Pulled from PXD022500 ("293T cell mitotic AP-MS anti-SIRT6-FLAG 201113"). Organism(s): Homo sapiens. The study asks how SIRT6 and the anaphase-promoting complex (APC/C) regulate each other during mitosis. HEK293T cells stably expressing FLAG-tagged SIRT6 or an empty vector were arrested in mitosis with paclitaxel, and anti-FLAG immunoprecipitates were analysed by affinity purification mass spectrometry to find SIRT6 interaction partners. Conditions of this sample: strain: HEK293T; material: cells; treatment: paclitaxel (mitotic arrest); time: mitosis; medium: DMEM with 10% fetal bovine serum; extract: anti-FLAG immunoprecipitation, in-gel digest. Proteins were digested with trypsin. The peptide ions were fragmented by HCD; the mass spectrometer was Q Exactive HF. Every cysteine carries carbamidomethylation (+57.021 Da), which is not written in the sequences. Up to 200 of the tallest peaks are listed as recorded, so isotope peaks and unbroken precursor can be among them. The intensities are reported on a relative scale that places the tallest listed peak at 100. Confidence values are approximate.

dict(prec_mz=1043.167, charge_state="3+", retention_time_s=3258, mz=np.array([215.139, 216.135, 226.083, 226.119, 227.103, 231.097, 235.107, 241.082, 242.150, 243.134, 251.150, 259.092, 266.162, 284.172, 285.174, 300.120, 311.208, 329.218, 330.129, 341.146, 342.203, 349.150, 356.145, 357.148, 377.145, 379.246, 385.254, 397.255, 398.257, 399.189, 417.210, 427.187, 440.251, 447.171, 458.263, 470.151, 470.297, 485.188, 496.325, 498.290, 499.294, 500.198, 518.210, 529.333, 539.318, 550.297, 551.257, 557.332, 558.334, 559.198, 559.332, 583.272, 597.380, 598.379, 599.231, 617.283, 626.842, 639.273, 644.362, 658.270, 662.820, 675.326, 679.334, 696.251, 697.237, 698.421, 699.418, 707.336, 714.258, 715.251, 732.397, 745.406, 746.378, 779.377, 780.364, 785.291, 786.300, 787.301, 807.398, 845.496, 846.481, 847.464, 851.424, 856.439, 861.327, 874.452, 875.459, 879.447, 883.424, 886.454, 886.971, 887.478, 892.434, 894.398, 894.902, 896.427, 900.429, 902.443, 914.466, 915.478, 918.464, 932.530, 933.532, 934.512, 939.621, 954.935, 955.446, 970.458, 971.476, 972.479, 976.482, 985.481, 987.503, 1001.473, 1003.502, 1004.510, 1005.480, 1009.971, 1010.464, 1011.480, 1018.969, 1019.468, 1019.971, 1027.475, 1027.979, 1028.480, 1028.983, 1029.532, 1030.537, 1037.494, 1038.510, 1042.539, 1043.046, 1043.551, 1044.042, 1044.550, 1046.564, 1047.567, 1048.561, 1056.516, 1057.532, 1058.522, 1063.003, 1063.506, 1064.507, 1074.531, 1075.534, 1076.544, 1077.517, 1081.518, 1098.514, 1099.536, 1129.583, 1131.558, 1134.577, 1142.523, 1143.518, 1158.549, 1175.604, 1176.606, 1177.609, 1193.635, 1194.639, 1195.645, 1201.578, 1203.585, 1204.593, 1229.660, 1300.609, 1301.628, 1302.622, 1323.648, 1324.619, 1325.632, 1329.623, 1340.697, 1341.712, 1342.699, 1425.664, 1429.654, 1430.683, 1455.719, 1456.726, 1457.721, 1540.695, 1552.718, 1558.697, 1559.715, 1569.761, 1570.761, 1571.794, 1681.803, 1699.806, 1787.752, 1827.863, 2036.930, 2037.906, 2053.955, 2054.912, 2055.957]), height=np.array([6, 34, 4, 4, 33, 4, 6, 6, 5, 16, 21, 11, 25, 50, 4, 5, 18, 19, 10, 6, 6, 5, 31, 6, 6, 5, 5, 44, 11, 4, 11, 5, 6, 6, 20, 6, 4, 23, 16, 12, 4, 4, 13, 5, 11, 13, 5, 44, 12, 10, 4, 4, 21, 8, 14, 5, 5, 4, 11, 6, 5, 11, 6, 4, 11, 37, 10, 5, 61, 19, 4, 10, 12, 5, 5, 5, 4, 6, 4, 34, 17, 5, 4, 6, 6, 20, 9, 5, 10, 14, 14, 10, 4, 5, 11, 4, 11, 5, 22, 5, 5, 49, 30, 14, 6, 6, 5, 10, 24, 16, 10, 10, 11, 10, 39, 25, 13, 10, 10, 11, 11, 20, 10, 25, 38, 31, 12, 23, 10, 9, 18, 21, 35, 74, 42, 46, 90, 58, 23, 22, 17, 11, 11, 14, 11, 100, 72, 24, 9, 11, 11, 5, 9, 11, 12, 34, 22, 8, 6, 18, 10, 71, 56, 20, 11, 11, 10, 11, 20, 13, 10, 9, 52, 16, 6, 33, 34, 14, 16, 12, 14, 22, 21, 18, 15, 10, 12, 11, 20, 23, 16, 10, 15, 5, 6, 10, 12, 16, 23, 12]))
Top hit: SKIEVSTEEAPEEENDFFNSFTTVLHK [99%]
Modified residues: none | Share of listed intensity explained: 61% | Cleavages seen: 23 of 26 | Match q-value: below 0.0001 | Order taken from the database: S1-K2, P11-E12, H26-K27
Matched peaks: y(2)+ +HK = 284.172 | y(3)+ +L = 397.255 | y(4)+ +V = 496.325 | y(5)+ +T = 597.380 | y(6)+ +T = 698.421 | y(7)+ +F = 845.496 | y(8)+ +S = 932.530 | y(9)+ +N = 1046.564 | y(10)+ +F = 1193.635 | y(11)+ +F = 1340.697 | y(12)+ +D = 1455.719 | y(13)+ +N = 1569.761 | y(15)+ +EE = 1827.863 | y(17)+ +PE = 2053.955 | y(17)++ = 1027.475 | y(18)++ +A = 1063.003 | b(2)+ +SK = 216.135 | b(3)+ +I = 329.218 | b(4)+ +E = 458.263 | b(5)+ +V = 557.332 | b(6)+ +S = 644.362 | b(7)+ +T = 745.406 | b(8)+ +E = 874.452 | b(9)+ +E = 1003.502 | b(10)+ +A = 1074.531 | b(12)+ +PE = 1300.609 | b(13)+ +E = 1429.654 | b(14)+ +E = 1558.697 | b(16)+ +ND = 1787.752 | b(16)++ = 894.398 | y(2)-H2O+ = 266.162 | y(3)-H2O+ = 379.246 | y(9)-NH3+ = 1029.532 | y(10)-H2O+ = 1175.604 | y(10)-NH3+ = 1176.606 | y(11)-NH3+ = 1323.648 | y(13)-NH3+ = 1552.718 | y(14)-NH3+ = 1681.803 | y(16)-NH3++ = 970.458 | y(17)-NH3+ = 2036.930 | y(17)-NH3++ = 1018.969 | b(3)-H2O+ = 311.208 | b(4)-H2O+ = 440.251 | b(5)-H2O+ = 539.318 | b(8)-H2O+ = 856.439 | b(9)-H2O+ = 985.481 | b(10)-H2O+ = 1056.516 | b(14)-H2O+ = 1540.695 | a(5)+ = 529.333 | precursor-NH3+++ = 1037.494 | int IE-CO = 215.139 | int PE = 227.103 | int TE = 231.097 | int SF = 235.107 | int EE-H2O = 241.082 | int IE = 243.134 | int LH = 251.150 | int EE = 259.092 | int EEA = 330.129 | int IEV = 342.203 | int FNS = 349.150 | int PEE = 356.145 | int NDF = 377.145 | int STEE = 447.171 | int KIEV = 470.297 | int PEEE = 485.188 | int PEEEN = 599.231 | int PEEEND = 714.258 | y(2)+ M+1 = 285.174 | int PEE M+1 = 357.148 | y(3)+ M+1 = 398.257 | b(5)+ M+1 = 558.334 | b(5)+ M+2 = 559.332 | y(5)+ M+1 = 598.379 | y(6)+ M+1 = 699.418 | b(8)+ M+1 = 875.459 | y(8)+ M+1 = 933.532 | b(9)+ M+1 = 1004.510 | y(17)-NH3++ M+1 = 1019.468 | y(17)-NH3++ M+2 = 1019.971 | y(17)++ M+1 = 1027.979 | y(17)++ M+2 = 1028.480 | y(17)++ M+3 = 1028.983 | y(9)-NH3+ M+1 = 1030.537 | y(9)+ M+1 = 1047.567 | y(18)++ M+1 = 1063.506 | b(10)+ M+1 = 1075.534 | b(10)+ M+2 = 1076.544 | y(10)-NH3+ M+1 = 1177.609 | y(10)+ M+1 = 1194.639 | y(10)+ M+2 = 1195.645 | y(11)+ M+1 = 1341.712 | y(12)+ M+1 = 1456.726 | y(12)+ M+2 = 1457.721 | y(13)+ M+1 = 1570.761